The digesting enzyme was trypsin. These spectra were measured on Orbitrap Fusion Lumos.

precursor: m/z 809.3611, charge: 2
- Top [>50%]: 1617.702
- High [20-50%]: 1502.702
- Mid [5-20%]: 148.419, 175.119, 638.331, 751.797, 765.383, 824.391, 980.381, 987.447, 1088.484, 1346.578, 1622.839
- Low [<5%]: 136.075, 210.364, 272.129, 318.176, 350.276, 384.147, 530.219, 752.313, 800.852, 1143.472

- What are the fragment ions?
  imm(Y) = 136.075, y1 = 175.119, b3-NH3 = 384.147, b4 = 530.219, y5 = 638.331, precursor-NH3++ = 800.852, y7 = 824.391, b8 = 980.381, y8 = 987.447, y9 = 1088.484, b9 = 1143.472, y11 = 1346.578, y12 = 1502.702, precursor = 1617.702

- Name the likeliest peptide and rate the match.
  {"DREETYGEYTQAR": "99%"}

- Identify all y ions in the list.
  y1, y5, y7, y8, y9, y11 and y12.

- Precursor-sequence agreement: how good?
  The calculated m/z comes out at 809.3606, for an error of +0.6 ppm.

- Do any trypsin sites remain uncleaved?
  1: after R2.

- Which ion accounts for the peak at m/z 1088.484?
  The peak at m/z 1088.484 belongs to y9, i.e. the last 9 residues (TYGEYTQAR), charge 1+.